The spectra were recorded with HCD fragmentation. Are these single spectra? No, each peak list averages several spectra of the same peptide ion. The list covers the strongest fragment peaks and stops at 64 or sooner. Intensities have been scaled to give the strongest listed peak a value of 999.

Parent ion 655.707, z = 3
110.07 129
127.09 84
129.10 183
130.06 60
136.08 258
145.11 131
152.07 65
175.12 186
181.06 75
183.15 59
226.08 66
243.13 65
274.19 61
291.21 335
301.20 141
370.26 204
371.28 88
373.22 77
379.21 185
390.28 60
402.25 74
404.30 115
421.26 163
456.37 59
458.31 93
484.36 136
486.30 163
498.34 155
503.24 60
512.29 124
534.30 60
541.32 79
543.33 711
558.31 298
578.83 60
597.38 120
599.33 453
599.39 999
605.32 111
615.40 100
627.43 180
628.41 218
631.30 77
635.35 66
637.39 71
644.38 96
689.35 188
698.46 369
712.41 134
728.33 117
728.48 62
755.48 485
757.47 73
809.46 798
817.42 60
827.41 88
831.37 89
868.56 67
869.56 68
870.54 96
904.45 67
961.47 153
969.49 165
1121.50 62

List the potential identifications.
[iTRAQ4plex]-DLLGLVLQC[Carbamidomethyl]PLSSIHR
P(correct): 0.99

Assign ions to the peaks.
175.12 (y1) | 512.29 (y4) | 599.33 (y5) | 712.41 (y6) | 809.46 (y7) | 969.49 (y8) | 373.22 (b2) | 486.30 (b3) | 543.33 (b4) | 755.48 (b6) | 868.56 (b7) | 458.31 (a3) | 635.35 (int PLSSIH) | 110.07 (H immonium) | 145.11 (tag ion) | 869.56 (b7 isotope)

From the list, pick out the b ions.
b2, b3, b4, b6 and b7.

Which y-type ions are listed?
y1, y4, y5, y6, y7 and y8.